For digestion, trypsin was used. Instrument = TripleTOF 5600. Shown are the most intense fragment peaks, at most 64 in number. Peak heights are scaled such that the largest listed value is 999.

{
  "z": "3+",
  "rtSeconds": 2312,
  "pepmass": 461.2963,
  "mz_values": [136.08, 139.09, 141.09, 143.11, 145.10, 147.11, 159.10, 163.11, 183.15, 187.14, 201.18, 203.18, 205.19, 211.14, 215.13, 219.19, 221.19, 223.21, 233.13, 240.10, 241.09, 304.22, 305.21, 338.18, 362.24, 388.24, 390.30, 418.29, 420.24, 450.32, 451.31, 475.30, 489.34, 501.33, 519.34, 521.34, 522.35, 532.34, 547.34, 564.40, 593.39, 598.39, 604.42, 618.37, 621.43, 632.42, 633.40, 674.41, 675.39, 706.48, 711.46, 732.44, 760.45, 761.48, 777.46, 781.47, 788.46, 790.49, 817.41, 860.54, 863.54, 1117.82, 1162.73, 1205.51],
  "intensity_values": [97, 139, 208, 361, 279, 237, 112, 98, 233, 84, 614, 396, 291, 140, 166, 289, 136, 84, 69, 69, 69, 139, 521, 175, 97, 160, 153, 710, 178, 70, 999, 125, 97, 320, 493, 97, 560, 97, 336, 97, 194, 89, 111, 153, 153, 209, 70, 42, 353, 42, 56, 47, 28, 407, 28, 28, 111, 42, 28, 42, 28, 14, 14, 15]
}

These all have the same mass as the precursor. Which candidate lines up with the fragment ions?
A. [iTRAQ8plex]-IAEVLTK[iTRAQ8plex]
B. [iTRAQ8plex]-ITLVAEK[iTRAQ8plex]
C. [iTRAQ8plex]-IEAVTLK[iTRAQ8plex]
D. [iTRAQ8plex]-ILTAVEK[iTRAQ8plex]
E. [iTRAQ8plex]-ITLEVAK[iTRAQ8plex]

Answer: E ([iTRAQ8plex]-ITLEVAK[iTRAQ8plex]).

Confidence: high
Fragment matches: 451.31 y1, 522.35 y2, 621.43 y3, 863.54 y5, 418.29 b1, 519.34 b2, 632.42 b3, 860.54 b5, 732.44 y4-H2O, 501.33 b2-H2O, 390.30 a1, 604.42 a3, 305.21 intact tag